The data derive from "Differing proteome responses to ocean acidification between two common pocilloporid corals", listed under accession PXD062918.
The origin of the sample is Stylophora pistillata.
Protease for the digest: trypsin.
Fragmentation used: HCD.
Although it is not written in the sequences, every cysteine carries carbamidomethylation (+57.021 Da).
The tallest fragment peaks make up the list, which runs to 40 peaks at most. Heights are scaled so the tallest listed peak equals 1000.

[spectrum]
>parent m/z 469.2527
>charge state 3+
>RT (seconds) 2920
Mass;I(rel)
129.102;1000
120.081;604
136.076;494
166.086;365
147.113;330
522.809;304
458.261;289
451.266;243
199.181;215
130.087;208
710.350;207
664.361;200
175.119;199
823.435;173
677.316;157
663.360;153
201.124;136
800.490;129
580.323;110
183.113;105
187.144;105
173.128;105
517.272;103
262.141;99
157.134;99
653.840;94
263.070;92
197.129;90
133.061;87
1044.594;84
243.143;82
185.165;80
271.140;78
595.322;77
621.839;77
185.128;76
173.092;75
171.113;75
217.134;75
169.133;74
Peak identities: 120.081: imm. F; 129.102: y1-H2O; 130.087: y1-NH3; 147.113: y1; 183.113: b2-CH4SO; 262.141: y2; 458.261: y4; 522.809: y9 2+; 580.323: y10 2+; 621.839: y11-CH4SO 2+; 653.840: y11 2+; 800.490: y7
Interpretation: VM(ox)DPFTLKPVDK
P(correct): 0.99
Theoretical neutral mass: 1404.7323 Da | Precursor error: +2.8 ppm | Share of listed intensity explained: 46% | Bonds covered: 7 of 11 | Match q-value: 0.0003 | Protein match: Transketolase (TKT, A0A2B4S9C0) | Residues: 535-546 | Taxon: Stylophora pistillata | Observed mass: 1404.736 Da | Order taken from the database: P4-F5, T6-K8, P9-V10